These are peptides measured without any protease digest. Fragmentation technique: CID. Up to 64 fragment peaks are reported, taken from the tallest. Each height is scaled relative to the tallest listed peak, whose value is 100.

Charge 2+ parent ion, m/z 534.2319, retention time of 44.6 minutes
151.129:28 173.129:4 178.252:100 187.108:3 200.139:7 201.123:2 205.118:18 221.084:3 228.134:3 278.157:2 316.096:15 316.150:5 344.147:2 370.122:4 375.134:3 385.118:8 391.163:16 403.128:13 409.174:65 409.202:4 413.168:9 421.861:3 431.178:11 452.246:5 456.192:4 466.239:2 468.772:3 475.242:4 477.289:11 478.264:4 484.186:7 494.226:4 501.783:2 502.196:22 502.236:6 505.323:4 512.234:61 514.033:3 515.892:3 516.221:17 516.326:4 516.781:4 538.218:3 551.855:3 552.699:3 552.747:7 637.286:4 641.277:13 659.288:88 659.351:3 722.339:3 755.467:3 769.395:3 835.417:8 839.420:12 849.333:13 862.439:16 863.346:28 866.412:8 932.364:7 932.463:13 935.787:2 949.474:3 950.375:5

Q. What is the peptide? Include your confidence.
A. {"SLDDVEGM(ox)SV": "99%"}

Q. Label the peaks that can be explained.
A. 173.129 [a2+], 187.108 [y2-H2O+], 201.123 [b2+], 205.118 [y2+], 316.150 [b3+], 344.147 [internal-LDD], 391.163 [y4-H2O+], 409.174 [y4+], 413.168 [b4-H2O+], 431.178 [b4+], 502.236 [parent-CH4SO++], 512.234 [b5-H2O+], 538.218 [y5+], 637.286 [y6+], 641.277 [b6-H2O+], 659.288 [b6+], 849.333 [y8-H2O+], 863.346 [b8+], 932.364 [b9-H2O+], 950.375 [b9+]

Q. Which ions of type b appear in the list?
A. b2, b3, b4, b6, b8 and b9.